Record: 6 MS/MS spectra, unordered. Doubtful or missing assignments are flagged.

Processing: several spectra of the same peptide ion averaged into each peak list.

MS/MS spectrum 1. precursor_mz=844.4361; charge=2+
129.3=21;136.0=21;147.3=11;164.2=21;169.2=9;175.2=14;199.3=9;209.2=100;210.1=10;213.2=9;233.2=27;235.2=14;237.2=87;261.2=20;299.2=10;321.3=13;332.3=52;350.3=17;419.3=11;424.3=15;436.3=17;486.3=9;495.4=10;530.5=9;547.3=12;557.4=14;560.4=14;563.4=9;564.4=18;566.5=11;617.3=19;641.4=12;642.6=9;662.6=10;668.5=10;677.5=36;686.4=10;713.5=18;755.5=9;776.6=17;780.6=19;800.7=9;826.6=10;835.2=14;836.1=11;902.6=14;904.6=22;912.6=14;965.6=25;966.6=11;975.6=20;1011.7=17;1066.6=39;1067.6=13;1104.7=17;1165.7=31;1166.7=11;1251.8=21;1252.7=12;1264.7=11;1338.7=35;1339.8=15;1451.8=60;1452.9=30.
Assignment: HVLSFEAGAVLQDSSK
Confidence in the match: near certain
Alternative assignments: none
Residues the ladder does not order: H1-V2
Assigned peaks: 129.3 (y1-H2O), 147.3 (y1), 209.2 (a2), 237.2 (b2), 321.3 (y3), 332.3 (b3-H2O), 350.3 (b3), 419.3 (y4-NH3 or b4-H2O), 424.3 (y8++), 436.3 (y4), 564.4 (y5), 566.5 (b5-H2O), 677.5 (y6), 713.5 (b6), 776.6 (y7), 904.6 (y9), 912.6 (b9), 975.6 (y10), 1011.7 (b10), 1104.7 (y11), 1251.8 (y12), 1338.7 (y13), 1339.8 (y13 13C), 1451.8 (y14), 1452.9 (y14 13C)

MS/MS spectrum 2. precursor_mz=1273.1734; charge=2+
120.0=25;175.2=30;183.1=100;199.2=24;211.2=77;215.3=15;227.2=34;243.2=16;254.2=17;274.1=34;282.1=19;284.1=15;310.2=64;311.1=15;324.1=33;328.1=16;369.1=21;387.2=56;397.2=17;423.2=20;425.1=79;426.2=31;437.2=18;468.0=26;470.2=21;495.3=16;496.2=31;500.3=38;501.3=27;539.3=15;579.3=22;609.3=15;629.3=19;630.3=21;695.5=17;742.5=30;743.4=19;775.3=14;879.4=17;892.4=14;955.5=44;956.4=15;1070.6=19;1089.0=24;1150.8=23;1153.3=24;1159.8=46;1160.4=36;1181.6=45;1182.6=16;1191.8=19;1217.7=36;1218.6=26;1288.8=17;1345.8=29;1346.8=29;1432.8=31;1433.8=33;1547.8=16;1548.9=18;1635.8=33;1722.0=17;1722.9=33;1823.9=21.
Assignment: ILPIVDATSSDSGAFDN[Deamidated]VLELLVR
Confidence in the match: near certain
Alternative assignments: none
Residues the ladder does not order: V5-A7, S12-V18
Assigned peaks: 120.0 (F immonium), 175.2 (y1), 199.2 (a2), 227.2 (b2), 274.1 (y2), 324.1 (b3), 387.2 (y3), 437.2 (b4), 500.3 (y4), 629.3 (y5), 742.5 (y6), 775.3 (y14++), 892.4 (b9-H2O), 1160.4 (y22++), 1181.6 (b12-H2O), 1182.6 (b12-H2O 13C), 1433.8 (y13), 1548.9 (y14), 1635.8 (y15), 1722.9 (y16), 1823.9 (y17)

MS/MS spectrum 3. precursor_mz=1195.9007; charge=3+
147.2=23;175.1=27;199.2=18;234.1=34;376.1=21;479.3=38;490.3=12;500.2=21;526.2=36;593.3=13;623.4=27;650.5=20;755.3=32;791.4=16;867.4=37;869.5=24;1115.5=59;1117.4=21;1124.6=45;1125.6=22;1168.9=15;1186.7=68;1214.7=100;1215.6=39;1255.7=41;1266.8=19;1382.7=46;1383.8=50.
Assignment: IHDLIGIHTDVPAPDM[Oxidation]GTN[Deamidated]SQTMAWILDEYSK
Confidence in the match: toss-up
Alternative assignments: IHDLIGIHTDVPAPDM[Oxidation]GTNSQ[Deamidated]TMAWILDEYSK (long shot); IHDLIGIHTDVPAPDMGTN[Deamidated]SQTM[Oxidation]AWILDEYSK (long shot)
Protein's organism: Zea mays
Assigned peaks (first sequence): 147.2 (y1), 199.2 (y3++), 234.1 (y2), 479.3 (b4), 526.2 (y4), 623.4 (y5-H2O), 867.4 (y7), 1115.5 (b10 or b21++), 1124.6 (y9), 1125.6 (y9 13C), 1186.7 (y21++), 1214.7 (b11), 1215.6 (b11 13C), 1255.7 (y10), 1266.8 (b24++), 1382.7 (b13), 1383.8 (b13 13C)

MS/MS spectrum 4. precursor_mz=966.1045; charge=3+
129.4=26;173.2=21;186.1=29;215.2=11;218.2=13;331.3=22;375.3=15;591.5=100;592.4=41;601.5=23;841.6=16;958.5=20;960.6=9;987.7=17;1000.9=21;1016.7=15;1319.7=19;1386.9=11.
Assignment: FEFMDLNVDEAEHSMEMHLPYLAK
Confidence in the match: very likely
Alternative assignments: none
Residues the ladder does not order: F1-N7, V8-H13, S14-M17, H18-L19, P20-Y21, A23-K24
Assigned peaks: 218.2 (y2), 331.3 (y3), 591.5 (y5), 592.4 (y5 13C), 841.6 (y7), 1000.9 (y17++), 1319.7 (y11)

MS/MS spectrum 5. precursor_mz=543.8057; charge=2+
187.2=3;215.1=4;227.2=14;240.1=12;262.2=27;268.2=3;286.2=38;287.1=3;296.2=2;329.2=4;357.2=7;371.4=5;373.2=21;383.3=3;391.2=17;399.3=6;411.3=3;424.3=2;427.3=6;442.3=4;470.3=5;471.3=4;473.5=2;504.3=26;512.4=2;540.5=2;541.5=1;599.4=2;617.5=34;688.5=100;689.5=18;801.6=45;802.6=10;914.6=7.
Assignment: GDLLALLEDK
Confidence in the match: near certain
Alternative assignments: none
Residues the ladder does not order: G1-D2, D9-K10
Assigned peaks: 262.2 (y2), 268.2 (b3-H2O), 286.2 (b3), 371.4 (a4), 373.2 (y3-H2O), 391.2 (y3), 399.3 (b4), 442.3 (a5), 470.3 (b5), 504.3 (y4), 599.4 (y5-H2O), 617.5 (y5), 688.5 (y6), 689.5 (y6 13C), 801.6 (y7), 802.6 (y7 13C), 914.6 (y8)

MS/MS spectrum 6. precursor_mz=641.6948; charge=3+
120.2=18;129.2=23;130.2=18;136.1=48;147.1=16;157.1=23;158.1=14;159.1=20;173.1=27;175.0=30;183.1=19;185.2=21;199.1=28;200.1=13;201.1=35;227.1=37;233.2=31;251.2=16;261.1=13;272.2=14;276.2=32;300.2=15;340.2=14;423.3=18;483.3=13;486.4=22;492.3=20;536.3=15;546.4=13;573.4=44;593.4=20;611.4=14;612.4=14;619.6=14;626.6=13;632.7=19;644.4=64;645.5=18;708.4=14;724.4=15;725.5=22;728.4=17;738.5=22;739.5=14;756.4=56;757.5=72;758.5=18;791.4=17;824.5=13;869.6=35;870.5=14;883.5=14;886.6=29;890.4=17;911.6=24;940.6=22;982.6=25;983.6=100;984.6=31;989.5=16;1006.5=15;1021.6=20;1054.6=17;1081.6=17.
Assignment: IHTAIGYIAPELASPTLR
Confidence in the match: near certain
Alternative assignments: none
Residues the ladder does not order: I1-H2, T3-A4, P15-L17
Assigned peaks: 136.1 (Y immonium), 175.0 (y1), 233.2 (b2-H2O), 251.2 (b2), 423.3 (b4), 486.4 (y4), 492.3 (y9++), 536.3 (b5), 573.4 (y5), 593.4 (b6), 644.4 (y6), 645.5 (y6 13C), 728.4 (a7), 738.5 (b7-H2O), 756.4 (b7), 757.5 (y7), 758.5 (y7 13C), 869.6 (b8), 870.5 (b8 13C), 886.6 (y8), 940.6 (b9), 983.6 (y9), 984.6 (y9 13C), 1054.6 (y10)

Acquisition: Organism(s): Zea mays. The experiment used HCD for fragmentation. Low-resolution MS/MS; allow 0.5 m/z on fragment masses.